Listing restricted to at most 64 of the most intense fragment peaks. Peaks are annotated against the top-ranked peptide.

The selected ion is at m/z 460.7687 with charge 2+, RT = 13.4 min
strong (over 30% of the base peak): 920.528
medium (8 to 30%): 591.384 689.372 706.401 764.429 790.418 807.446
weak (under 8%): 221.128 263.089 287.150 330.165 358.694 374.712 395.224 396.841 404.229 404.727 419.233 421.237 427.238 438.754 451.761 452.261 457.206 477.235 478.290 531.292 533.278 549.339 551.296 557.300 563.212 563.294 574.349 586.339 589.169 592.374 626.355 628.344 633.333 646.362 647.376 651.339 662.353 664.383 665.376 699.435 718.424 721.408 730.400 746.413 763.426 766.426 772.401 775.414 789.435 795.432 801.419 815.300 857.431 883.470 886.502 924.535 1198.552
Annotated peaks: 478.290 (y3) | 591.384 (y4) | 706.401 (y5) | 807.446 (y6) | 404.229 (y6++) | 330.165 (b3) | 746.413 (b6) | 574.349 (y4-NH3) | 689.372 (y5-NH3) | 789.435 (y6-H2O) | 790.418 (y6-NH3) | 395.224 (y6-H2O++) | 718.424 (a6) | 451.761 (prec-H2O++) | 452.261 (prec-NH3++) | 920.528 (prec) | 477.235 (int. TDIF)
ID: LTDIFRR
Assignment confidence: very likely, 95%
Alternatives: none
Modified residues: none; Elemental formula: C41H69N13O11; Monoisotopic mass: 919.5240 Da; Precursor error: -1.2 ppm; Backbone bonds with an ion: 5 of 6; Source protein: Programmed cell death protein 6 (Pdcd6, P12815); Location: 161-167; Protein's organism: Mus musculus

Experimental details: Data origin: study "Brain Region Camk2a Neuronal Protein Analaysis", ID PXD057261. The material is from Mus musculus. Sample details: extract: BONCAT-labelled protein enrichment (DBCO beads). Protease for the digest: trypsin. Acquisition was done on timsTOF Pro.